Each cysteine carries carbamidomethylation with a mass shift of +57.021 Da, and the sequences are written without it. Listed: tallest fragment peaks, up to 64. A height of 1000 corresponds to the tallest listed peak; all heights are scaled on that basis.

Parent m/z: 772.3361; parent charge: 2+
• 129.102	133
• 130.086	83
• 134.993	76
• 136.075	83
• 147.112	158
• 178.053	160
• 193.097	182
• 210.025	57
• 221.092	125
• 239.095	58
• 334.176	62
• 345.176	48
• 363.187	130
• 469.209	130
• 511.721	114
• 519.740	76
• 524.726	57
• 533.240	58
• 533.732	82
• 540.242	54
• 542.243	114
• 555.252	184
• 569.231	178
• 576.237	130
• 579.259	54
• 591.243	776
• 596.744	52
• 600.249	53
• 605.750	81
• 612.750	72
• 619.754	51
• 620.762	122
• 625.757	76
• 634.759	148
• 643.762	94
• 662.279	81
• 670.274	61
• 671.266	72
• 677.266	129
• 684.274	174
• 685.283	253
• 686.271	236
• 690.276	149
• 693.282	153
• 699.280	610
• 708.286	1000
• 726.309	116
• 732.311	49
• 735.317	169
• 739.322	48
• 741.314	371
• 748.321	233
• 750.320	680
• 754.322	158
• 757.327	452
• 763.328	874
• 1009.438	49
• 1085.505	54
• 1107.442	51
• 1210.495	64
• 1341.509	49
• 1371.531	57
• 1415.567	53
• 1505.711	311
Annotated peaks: no assignments
Peptide candidates: unidentified
Precursor neutral mass: 1542.658 Da

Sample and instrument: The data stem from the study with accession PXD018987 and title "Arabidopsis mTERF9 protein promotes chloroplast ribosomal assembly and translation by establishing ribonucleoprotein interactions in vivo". Derived from Arabidopsis thaliana. The proteins had been digested by trypsin. The instrument in this experiment was Q Exactive.